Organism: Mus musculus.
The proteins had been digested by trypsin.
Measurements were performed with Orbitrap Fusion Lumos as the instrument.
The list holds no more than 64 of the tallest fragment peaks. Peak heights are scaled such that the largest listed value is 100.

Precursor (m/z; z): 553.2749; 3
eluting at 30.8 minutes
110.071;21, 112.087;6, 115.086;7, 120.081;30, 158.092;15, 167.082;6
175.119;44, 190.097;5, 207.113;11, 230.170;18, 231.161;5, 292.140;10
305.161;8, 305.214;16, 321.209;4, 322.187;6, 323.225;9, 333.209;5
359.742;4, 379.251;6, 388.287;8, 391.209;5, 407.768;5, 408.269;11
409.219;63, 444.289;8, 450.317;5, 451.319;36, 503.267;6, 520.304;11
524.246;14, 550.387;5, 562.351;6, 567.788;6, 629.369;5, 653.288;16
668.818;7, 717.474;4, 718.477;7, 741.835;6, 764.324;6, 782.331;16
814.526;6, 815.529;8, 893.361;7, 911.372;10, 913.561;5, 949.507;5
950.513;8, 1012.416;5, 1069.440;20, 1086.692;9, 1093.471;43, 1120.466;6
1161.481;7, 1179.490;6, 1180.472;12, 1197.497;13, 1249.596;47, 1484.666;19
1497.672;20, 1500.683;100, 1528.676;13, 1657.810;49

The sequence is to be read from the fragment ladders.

Taking the precursor at m/z 553.2749 with its charge of 3+, we get a neutral mass of 1656.803 Da.

Starting from water plus a proton (19.018), the y series reads from the C-terminus:
y1 175.119: +156.101 = R
y2 322.187: +147.068 = F
y3 409.219: +87.032 = S
y4 524.246: +115.027 = D
y5 653.288: +129.042 = E
y6 782.331: +129.043 = E
y7 911.372: +129.041 = E
y8 1012.416: +101.044 = T
y9 1069.440: +57.024 = G
y10 1197.497: +128.057 = Q
MH+ exceeds the last y ion by 460.31, corresponding to R with the terminal +304.21

The match is (+304.21)-RQGTEEEDSFR (calculated mass 1656.803 Da).

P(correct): 0.99
Ions assigned: [(112.087, "imm. R-NH3"), (120.081, "imm. F"), (158.092, "y1-NH3"), (175.119, "y1"), (231.161, "b1 2+"), (305.161, "y2-NH3"), (305.214, "intact tag"), (322.187, "y2"), (391.209, "y3-H2O"), (409.219, "y3"), (503.267, "b6 2+"), (524.246, "y4"), (567.788, "b7 2+"), (629.369, "b3-NH3"), (653.288, "y5"), (668.818, "b9 2+"), (764.324, "y6-H2O"), (782.331, "y6"), (893.361, "y7-H2O"), (911.372, "y7"), (1012.416, "y8"), (1069.440, "y9"), (1179.490, "y10-H2O"), (1180.472, "y10-NH3"), (1197.497, "y10"), (1249.596, "b8"), (1657.810, "parent")]